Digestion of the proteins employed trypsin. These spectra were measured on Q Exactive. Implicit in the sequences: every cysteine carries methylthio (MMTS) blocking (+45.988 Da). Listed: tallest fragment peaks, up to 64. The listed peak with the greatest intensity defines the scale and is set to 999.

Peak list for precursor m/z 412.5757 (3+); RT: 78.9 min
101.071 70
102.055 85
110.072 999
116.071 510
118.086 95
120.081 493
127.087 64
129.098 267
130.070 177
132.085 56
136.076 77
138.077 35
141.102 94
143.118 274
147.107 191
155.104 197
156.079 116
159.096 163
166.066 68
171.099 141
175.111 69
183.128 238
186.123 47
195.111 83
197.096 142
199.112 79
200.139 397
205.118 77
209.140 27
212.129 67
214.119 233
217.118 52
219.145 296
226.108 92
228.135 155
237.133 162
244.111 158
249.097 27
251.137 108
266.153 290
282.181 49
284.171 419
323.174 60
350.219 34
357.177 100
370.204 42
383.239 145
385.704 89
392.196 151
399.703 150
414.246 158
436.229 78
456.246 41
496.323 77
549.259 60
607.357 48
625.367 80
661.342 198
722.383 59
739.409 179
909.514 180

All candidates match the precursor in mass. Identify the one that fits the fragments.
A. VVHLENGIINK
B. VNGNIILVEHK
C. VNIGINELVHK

VNIGINELVHK (C). b and y ions matched in the spectrum: 0 for A, 3 for B and 8 for C.

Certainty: very strong
Fragment assignments: 102.055 (Imm-E) | 110.072 (Imm-H) | 186.123 (a2) | 214.119 (b2) | 284.171 (y2) | 350.219 (LVH internal) | 357.177 (INE internal) | 370.204 (y6++) | 383.239 (y3) | 456.246 (NELV internal) | 496.323 (y4) | 607.357 (y5-H2O) | 625.367 (y5) | 722.383 (b7-H2O) | 739.409 (y6) | 909.514 (y8)